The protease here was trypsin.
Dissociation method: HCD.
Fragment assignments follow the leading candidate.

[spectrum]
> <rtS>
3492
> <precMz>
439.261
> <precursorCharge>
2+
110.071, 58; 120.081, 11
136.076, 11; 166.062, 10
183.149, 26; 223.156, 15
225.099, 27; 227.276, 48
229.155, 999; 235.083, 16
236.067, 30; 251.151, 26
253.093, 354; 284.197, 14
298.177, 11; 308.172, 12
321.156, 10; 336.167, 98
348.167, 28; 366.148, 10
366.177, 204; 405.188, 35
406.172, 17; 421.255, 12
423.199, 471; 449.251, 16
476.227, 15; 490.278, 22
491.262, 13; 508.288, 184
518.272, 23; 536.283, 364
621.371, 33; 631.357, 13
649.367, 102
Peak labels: imm. H (110.07), internal HL-CO (223.16), a2 (225.10), y2 (229.16), b2-H2O (235.08), internal HL (251.15), b2 (253.09), internal LGI (284.20), internal HLG (308.17), b3-H2O (348.17), b3 (366.18), b4-H2O (405.19), internal HLGI (421.26), b4 (423.20), a5 (508.29), b5-H2O (518.27), b5 (536.28), a6 (621.37), b6-H2O (631.36), b6 (649.37)
Sequences that fit:
1) DHLGIIPL, probability 65%
2) DHIGIIPL, probability 35%
Mass alone cannot separate the I and L versions.
Precursor neutral mass: 876.507 Da